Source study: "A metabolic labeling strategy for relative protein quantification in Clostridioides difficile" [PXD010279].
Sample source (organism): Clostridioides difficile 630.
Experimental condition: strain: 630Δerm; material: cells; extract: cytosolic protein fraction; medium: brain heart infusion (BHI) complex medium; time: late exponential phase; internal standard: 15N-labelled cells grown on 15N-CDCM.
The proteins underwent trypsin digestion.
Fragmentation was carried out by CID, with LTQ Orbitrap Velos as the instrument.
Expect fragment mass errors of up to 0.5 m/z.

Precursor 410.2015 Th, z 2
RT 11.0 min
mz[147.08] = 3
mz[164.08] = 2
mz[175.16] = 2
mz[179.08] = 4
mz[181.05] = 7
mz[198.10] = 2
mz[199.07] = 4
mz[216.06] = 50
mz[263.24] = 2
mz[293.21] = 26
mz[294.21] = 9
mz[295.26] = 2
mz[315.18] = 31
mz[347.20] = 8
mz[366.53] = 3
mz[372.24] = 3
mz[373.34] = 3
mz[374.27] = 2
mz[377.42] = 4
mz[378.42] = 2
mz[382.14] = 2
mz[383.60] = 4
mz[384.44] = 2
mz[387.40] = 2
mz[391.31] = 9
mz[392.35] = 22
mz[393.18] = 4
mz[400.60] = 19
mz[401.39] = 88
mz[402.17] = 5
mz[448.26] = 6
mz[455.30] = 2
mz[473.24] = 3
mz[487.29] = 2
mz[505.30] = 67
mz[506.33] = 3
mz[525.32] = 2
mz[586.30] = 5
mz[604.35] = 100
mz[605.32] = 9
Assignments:
175.16	y1
347.20	y3
448.26	y4
505.30	y5
604.35	y6
216.06	b2
315.18	b3
372.24	b4
473.24	b5
487.29	y5-H2O
586.30	y6-H2O
198.10	b2-H2O
199.07	b2-NH3
455.30	b5-H2O
401.39	parent-H2O++
506.33	y5 isotope
605.32	y6 isotope
Candidate peptides:
#1 SQVGTGDR	0.99
Modifications: none
Precursor mass error: +0.2 ppm
Bonds covered: 5 of 7
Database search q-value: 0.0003
From protein: Peptide chain release factor 1 (prfA, Q180Y2)
Protein's organism: Clostridioides difficile
Neutral mass: 818.388 Da
Order not fixed by the main ion series: S1-Q2, G6-D7